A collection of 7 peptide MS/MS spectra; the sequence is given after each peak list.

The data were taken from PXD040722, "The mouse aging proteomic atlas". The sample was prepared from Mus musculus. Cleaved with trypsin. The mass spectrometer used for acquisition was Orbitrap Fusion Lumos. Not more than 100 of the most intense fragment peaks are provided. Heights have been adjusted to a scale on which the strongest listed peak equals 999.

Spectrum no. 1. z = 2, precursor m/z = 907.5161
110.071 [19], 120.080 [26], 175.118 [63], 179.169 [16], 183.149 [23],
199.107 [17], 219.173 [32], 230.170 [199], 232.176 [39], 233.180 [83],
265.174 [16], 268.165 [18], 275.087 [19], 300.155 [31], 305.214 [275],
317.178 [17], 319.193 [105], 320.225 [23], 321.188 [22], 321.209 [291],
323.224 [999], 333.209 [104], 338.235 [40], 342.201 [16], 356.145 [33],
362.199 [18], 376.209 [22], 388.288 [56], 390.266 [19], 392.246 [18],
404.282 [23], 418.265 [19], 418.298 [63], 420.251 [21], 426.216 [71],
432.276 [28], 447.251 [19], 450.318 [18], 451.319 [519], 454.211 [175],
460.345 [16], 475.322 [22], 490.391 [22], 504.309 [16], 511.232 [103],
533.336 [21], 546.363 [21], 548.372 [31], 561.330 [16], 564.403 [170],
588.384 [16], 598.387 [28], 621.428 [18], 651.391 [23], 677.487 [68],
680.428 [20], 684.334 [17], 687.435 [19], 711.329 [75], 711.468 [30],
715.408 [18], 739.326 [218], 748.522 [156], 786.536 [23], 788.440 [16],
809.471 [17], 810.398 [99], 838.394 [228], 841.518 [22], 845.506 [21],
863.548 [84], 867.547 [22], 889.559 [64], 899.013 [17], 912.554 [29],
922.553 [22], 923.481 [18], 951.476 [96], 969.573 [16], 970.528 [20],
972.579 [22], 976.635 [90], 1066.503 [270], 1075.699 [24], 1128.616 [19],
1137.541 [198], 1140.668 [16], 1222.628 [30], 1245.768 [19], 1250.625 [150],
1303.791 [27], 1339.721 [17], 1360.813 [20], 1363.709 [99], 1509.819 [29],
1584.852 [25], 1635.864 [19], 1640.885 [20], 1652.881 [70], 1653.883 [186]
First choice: [+304.2071]-C[+45.9877]GPMVLDALIK[+304.2071]
Match probability: 0.90
Competing matches: nothing close
From protein: Succinate dehydrogenase [ubiquinone] iron-sulfur subunit, mitochondrial (Sdhb, Q9CQA3)
Location: 70-80
What each peak is: y1 (451.319) | y2 (564.403) | y3 (677.487) | y4 (748.522) | y5 (863.548) | y5++ (432.276) | y6 (976.635) | y7 (1075.699) | y9 (1303.791) | y10 (1360.813) | b1 (454.211) | b2 (511.232) | b4 (739.326) | b5 (838.394) | b6 (951.476) | b7 (1066.503) | b8 (1137.541) | b9 (1250.625) | b10 (1363.709) | a1 (426.216) | a4 (711.329) | a5 (810.398) | a6 (923.481) | a9 (1222.628) | int LDA (300.155) | intact tag (305.214)

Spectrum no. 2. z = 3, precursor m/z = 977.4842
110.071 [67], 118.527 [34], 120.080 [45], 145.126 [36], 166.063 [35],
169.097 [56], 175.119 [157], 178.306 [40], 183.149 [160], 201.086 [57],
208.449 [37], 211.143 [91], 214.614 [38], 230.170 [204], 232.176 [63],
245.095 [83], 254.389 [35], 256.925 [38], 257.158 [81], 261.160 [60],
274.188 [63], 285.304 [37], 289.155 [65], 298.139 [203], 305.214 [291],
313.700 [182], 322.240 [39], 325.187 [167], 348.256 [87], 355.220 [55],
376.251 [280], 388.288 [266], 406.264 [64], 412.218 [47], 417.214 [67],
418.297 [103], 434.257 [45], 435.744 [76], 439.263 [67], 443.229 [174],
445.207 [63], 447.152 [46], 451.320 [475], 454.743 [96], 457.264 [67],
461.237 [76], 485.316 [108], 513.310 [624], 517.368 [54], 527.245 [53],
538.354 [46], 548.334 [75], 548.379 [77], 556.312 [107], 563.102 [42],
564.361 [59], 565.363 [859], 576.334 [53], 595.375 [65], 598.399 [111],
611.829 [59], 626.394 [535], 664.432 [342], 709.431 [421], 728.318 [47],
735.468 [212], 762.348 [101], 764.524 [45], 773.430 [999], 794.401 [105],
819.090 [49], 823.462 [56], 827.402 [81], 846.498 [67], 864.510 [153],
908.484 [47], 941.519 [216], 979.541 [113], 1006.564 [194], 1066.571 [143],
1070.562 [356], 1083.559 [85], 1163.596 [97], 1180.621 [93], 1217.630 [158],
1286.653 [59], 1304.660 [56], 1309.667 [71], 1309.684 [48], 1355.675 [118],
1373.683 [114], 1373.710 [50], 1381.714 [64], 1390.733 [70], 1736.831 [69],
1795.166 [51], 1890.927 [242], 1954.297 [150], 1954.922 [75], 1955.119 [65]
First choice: [+304.2071]-AHIM[+15.9949]PAEFSSC[+45.9877]PLNSDEAVNK[+304.2071]
Match probability: 0.90
Competing matches: nothing close
What each peak is: y1 (451.320) | y2 (565.363) | y3 (664.432) | y4 (735.468) | y5 (864.510) | y6 (979.541) | y7 (1066.571) | y8 (1180.621) | b1 (376.251) | b2 (513.310) | b2++ (257.158) | b3 (626.394) | b3++ (313.700) | b4 (773.430) | b5++ (435.744) | b6 (941.519) | b7 (1070.562) | b8 (1217.630) | b9 (1304.660) | y2-NH3 (548.334) | y5-H2O (846.498) | y8-NH3 (1163.596) | y10-NH3 (1373.710) | b4-CH4SO (709.431) | b7-CH4SO (1006.564) | b9-H2O (1286.653) | b10-H2O (1373.683) | a1 (348.256) | a2 (485.316) | a3 (598.399) | int PA (169.097) | int PL-CO (183.149) | int AE (201.086) | int PL (211.143) | int M[+15.9949]P (245.095) | int PAE (298.139) | int PLN (325.187) | int PLNS (412.218) | int PAEF (445.207) | int PLNSD (527.245) | immonium H (110.071) | immonium F (120.080) | intact tag (305.214)

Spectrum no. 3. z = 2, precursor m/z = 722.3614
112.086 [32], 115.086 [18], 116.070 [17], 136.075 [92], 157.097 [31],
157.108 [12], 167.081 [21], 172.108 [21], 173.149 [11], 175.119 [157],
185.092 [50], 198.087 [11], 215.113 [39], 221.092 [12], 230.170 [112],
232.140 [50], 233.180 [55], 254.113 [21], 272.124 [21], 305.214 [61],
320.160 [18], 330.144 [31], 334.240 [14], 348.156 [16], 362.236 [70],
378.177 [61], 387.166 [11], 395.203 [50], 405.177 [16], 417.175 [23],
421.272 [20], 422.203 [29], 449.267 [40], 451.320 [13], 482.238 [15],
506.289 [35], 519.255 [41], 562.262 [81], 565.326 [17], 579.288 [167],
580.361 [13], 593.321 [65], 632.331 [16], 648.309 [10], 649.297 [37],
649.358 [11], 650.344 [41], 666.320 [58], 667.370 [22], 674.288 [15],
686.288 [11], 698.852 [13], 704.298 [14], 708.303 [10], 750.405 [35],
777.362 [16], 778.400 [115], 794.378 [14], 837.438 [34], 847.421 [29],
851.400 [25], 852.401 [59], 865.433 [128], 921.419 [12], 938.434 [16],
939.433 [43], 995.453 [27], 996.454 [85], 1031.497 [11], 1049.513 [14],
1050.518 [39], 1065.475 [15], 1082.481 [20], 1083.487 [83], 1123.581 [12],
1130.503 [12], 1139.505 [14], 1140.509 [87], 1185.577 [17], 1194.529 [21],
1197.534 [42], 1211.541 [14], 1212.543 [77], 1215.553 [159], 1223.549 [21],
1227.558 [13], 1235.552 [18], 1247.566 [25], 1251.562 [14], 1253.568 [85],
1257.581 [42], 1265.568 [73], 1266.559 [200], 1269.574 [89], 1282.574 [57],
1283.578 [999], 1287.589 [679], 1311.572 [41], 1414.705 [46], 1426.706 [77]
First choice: [TMTpro]-GSGSGQSPSYGR
Match probability: 0.99
Competing matches: nothing close
Modifications: a TMTpro tag on the N-terminus
Chemical formula: C53[13C]7H95N17[15N]2O22
Intensity explained: 32%
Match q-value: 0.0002
From protein: Hornerin (HRNR, Q86YZ3)
Location: 897-908
What each peak is: y1 (175.119) | y2 (232.140) | y3 (395.203) | y4 (482.238) | y5 (579.288) | y6 (666.320) | y7 (794.378) | y8 (851.400) | y9 (938.434) | y10 (995.453) | y11 (1082.481) | b1 (362.236) | b2 (449.267) | b3 (506.289) | b4 (593.321) | b5 (650.344) | b6 (778.400) | b7 (865.433) | b9 (1049.513) | y1-H2O (157.108) | y2-NH3 (215.113) | y3-NH3 (378.177) | y5-NH3 (562.262) | y6-H2O (648.309) | y6-NH3 (649.297) | b5-H2O (632.331) | b7-H2O (847.421) | b9-H2O (1031.497) | a1 (334.240) | a2 (421.272) | a4 (565.326) | a6 (750.405) | a7 (837.438) | int SPS-H2O (254.113) | int SPS (272.124) | int PSY-H2O (330.144) | int PSY (348.156) | int PSYG (405.177) | immonium R-NH3 (112.086) | immonium Y (136.075) | intact tag (305.214)

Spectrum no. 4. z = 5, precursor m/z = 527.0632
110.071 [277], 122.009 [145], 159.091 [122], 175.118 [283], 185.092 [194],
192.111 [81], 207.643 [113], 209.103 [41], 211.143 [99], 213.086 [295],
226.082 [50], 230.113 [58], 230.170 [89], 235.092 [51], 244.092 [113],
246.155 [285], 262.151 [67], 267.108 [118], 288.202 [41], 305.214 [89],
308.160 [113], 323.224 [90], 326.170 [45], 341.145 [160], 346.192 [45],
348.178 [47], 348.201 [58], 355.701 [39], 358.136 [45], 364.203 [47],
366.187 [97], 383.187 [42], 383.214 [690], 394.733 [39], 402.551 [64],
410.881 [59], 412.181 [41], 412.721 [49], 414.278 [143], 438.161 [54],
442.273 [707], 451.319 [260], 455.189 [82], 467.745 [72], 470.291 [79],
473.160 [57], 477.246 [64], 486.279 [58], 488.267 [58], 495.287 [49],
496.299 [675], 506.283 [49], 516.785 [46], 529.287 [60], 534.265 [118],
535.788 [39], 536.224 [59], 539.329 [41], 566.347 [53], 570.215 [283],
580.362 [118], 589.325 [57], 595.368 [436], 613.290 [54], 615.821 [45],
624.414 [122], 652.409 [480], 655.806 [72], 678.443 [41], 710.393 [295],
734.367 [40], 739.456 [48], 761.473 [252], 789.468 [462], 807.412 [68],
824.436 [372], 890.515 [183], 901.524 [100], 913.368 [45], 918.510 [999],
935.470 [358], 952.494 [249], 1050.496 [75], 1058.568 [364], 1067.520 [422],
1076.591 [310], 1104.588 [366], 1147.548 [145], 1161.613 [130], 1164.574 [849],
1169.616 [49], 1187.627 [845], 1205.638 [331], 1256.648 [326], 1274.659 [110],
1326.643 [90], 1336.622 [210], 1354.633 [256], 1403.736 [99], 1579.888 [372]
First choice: [+304.2071]-HPLHEWTC[+45.9877]LPDQNDVIHAR
Match probability: 0.90
Competing matches: nothing close
From protein: Nebulin (Neb, A0A571BF58)
Location: 3107-3125
What each peak is: y1 (175.118) | y2 (246.155) | y3 (383.214) | y3++ (192.111) | y4 (496.299) | y5 (595.368) | y6 (710.393) | y6++ (355.701) | y7 (824.436) | y7++ (412.721) | y8 (952.494) | y9 (1067.520) | y9++ (534.265) | y10 (1164.574) | b1 (442.273) | b2 (539.329) | b3 (652.409) | b4 (789.468) | b5 (918.510) | b6 (1104.588) | b7 (1205.638) | b7+++ (402.551) | b8 (1354.633) | b9++ (734.367) | y3-NH3 (366.187) | y7-NH3 (807.412) | y8-NH3 (935.470) | y8-H2O++ (467.745) | y9-NH3 (1050.496) | y10-NH3 (1147.548) | b7-H2O (1187.627) | b8-H2O (1336.622) | a1 (414.278) | a3 (624.414) | a4 (761.473) | a5 (890.515) | a6 (1076.591) | a8 (1326.643) | int PD-CO (185.092) | int HA (209.103) | int PL (211.143) | int PD (213.086) | int DQ (244.092) | int HE (267.108) | int LPD (326.170) | int PDQ (341.145) | int PLH (348.201) | int DQN (358.136) | int PDQN (455.189) | int DQND (473.160) | int PLHE (477.246) | int PDQND (570.215) | immonium H (110.071) | immonium W (159.091) | intact tag (305.214)

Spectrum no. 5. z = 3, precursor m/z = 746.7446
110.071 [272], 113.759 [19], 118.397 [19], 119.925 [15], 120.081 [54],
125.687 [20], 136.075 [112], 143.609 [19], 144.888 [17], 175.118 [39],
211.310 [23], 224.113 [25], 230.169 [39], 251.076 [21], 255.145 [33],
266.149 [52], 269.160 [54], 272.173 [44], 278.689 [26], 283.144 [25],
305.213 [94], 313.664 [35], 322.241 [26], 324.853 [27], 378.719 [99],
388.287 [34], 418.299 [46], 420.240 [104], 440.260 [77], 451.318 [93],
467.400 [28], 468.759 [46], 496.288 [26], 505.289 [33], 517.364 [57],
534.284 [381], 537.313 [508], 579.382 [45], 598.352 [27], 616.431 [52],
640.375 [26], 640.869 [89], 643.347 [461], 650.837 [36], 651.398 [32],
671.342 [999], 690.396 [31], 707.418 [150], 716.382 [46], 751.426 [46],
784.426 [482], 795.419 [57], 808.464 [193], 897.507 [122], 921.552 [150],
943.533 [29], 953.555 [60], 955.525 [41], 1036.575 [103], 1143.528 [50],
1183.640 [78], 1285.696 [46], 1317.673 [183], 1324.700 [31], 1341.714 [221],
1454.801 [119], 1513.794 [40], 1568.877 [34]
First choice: [TMTpro]-DNHLLGTFDLTGIPPAPR
Match probability: 0.99
Competing matches: nothing close
Modifications: a TMTpro tag on the N-terminus
Chemical formula: C95[13C]7H161N25[15N]2O29
Intensity explained: 76%
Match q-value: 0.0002
From protein: Endoplasmic reticulum chaperone BiP (Hspa5, P20029)
Location: 476-493
What each peak is: y1 (175.118) | y2 (272.173) | y4 (440.260) | y5 (537.313) | y5++ (269.160) | y7 (707.418) | y8 (808.464) | y9 (921.552) | y10 (1036.575) | y11 (1183.640) | y13 (1341.714) | y14 (1454.801) | b1 (420.240) | b2 (534.284) | b3 (671.342) | b4 (784.426) | b5 (897.507) | b9 (1317.673) | y2-NH3 (255.145) | y7-NH3 (690.396) | b6-H2O++ (468.759) | b11-H2O (1513.794) | a3 (643.347) | int PPA (266.149) | immonium H (110.071) | immonium F (120.081) | intact tag (305.213)

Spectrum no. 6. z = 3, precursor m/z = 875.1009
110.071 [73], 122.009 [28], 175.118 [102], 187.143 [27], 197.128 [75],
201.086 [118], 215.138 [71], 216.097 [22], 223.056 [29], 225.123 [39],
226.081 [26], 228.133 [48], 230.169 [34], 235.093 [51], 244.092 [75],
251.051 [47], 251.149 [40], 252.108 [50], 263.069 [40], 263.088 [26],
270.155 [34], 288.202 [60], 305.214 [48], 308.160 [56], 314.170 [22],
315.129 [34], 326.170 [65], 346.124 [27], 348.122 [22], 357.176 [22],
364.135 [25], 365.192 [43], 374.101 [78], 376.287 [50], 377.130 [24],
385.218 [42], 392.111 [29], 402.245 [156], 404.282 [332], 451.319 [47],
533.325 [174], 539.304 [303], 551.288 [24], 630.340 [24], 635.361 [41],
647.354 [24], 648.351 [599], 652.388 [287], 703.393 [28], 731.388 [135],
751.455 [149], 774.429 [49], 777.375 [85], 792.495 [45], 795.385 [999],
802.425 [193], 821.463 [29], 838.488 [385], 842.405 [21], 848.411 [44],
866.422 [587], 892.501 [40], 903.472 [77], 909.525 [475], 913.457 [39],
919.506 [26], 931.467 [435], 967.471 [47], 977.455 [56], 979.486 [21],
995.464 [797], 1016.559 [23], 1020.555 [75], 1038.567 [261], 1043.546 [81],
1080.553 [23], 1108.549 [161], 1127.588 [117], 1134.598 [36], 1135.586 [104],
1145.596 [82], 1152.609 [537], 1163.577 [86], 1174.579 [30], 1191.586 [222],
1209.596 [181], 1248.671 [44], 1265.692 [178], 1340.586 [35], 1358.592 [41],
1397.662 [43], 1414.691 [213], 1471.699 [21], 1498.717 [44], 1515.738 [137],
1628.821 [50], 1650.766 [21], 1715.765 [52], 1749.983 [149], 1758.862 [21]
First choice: [+304.2071]-VEDM[+15.9949]AELTC[+45.9877]LNEASVLHNLR
Match probability: 0.90
Competing matches: nothing close
From protein: Myosin-11 (Myh11, O08638)
Location: 87-106
What each peak is: y1 (175.118) | y2 (288.202) | y3 (402.245) | y4 (539.304) | y4++ (270.155) | y5 (652.388) | y6 (751.455) | y7 (838.488) | y8 (909.525) | y9 (1038.567) | y10 (1152.609) | y11 (1265.692) | y12 (1414.691) | y13 (1515.738) | y14 (1628.821) | b1 (404.282) | b2 (533.325) | b3 (648.351) | b4 (795.385) | b5 (866.422) | b6 (995.464) | b7 (1108.549) | b8 (1209.596) | b9 (1358.592) | y3-NH3 (385.218) | y5-NH3 (635.361) | y7-NH3 (821.463) | y8-NH3 (892.501) | y9-H2O (1020.555) | y10-H2O (1134.598) | y10-NH3 (1135.586) | y11-NH3 (1248.671) | y12-NH3 (1397.662) | y13-NH3 (1498.717) | b3-H2O (630.340) | b4-CH4SO (731.388) | b4-H2O (777.375) | b5-CH4SO (802.425) | b5-H2O (848.411) | b6-CH4SO (931.467) | b6-H2O (977.455) | b8-CH4SO (1145.596) | b8-H2O (1191.586) | b9-H2O (1340.586) | b12-CH4SO (1650.766) | a1 (376.287) | a6 (967.471) | a7 (1080.553) | int LT-CO (187.143) | int LT-H2O (197.128) | int AE (201.086) | int LT (215.138) | int NE-CO (216.097) | int TC[+45.9877]-CO (223.056) | int NE-H2O (226.081) | int LN (228.133) | int C[+45.9877]L-CO (235.093) | int NE (244.092) | int TC[+45.9877] (251.051) | int LH (251.149) | int HN (252.108) | int DM[+15.9949] (263.069) | int C[+45.9877]L (263.088) | int AEL (314.170) | int NEA (315.129) | int LTC[+45.9877]-H2O (346.124) | int M[+15.9949]AE (348.122) | int LNE (357.176) | int LTC[+45.9877] (364.135) | int LHN (365.192) | int EDM[+15.9949]-H2O (374.101) | int C[+45.9877]LN (377.130) | int EDM[+15.9949] (392.111) | immonium H (110.071) | intact tag (305.214)

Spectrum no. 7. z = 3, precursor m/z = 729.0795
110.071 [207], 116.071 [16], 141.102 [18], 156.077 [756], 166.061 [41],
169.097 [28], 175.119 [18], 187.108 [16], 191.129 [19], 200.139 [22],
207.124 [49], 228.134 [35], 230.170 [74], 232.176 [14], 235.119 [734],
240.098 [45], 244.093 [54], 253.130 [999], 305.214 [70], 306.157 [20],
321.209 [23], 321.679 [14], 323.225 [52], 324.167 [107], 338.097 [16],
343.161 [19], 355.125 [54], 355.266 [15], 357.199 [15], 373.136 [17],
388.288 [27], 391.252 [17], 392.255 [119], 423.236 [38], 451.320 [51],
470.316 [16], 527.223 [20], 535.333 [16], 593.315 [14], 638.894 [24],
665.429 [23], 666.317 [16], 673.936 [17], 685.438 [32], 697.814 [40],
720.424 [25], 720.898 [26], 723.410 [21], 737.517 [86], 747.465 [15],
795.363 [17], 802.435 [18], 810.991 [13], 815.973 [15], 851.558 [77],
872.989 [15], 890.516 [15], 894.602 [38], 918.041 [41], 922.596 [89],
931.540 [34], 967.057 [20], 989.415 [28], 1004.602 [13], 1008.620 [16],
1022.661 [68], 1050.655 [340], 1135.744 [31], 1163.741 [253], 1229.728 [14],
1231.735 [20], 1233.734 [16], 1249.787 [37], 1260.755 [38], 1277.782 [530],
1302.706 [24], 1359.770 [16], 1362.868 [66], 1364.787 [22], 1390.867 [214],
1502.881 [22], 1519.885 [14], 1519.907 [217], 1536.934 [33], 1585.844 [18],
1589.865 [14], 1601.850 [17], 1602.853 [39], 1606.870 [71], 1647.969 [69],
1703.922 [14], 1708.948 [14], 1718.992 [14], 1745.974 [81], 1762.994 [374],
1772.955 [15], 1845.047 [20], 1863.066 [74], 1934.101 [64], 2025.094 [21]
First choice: [TMTpro]-K[TMTpro]NAQLNIEQDVAPH
Match probability: 0.99
Competing matches: nothing close
Modifications: a TMTpro tag on the N-terminus and a TMTpro tag on K1
Chemical formula: C83[13C]14H159N23[15N]4O29
Intensity explained: 79%
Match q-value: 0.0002
From protein: Nicotinamide phosphoribosyltransferase (Nampt, Q99KQ4)
Location: 478-491
What each peak is: y1 (156.077) | y2 (253.130) | y3 (324.167) | y4 (423.236) | y6 (666.317) | y7 (795.363) | b1 (737.517) | b2 (851.558) | b3 (922.596) | b4 (1050.655) | b5 (1163.741) | b6 (1277.782) | b7 (1390.867) | b8 (1519.907) | b9 (1647.969) | b10 (1762.994) | b11++ (931.540) | b12++ (967.057) | y2-H2O (235.119) | y3-H2O (306.157) | b6-NH3 (1260.755) | b8-NH3 (1502.881) | b9-NH3++ (815.973) | b10-NH3 (1745.974) | b10-H2O++ (872.989) | b11-NH3 (1845.047) | a3 (894.602) | a4 (1022.661) | a5 (1135.744) | a6 (1249.787) | a7 (1362.868) | parent-NH3+++ (723.410) | int AP-CO (141.102) | int AP (169.097) | int LN-CO (200.139) | int LN (228.134) | int QD (244.093) | int QDV (343.161) | int EQD-H2O (355.125) | int EQD (373.136) | immonium H (110.071) | intact tag (305.214)